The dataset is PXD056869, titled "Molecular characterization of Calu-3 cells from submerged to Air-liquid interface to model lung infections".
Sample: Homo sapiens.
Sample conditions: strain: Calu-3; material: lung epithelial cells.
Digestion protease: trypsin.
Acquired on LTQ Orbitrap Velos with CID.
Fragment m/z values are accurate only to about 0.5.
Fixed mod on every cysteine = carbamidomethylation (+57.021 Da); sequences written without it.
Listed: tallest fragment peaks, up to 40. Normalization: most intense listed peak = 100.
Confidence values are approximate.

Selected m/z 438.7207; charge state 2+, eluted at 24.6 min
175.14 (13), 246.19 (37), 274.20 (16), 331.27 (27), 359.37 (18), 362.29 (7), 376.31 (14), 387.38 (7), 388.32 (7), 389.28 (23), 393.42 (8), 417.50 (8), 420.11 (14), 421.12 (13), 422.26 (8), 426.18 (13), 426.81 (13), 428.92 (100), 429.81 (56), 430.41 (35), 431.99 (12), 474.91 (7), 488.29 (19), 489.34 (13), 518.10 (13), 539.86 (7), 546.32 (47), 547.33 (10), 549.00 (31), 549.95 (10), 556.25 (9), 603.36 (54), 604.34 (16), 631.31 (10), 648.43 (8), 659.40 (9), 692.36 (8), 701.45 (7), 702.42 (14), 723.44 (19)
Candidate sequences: unknown
Measured neutral mass: 875.427 Da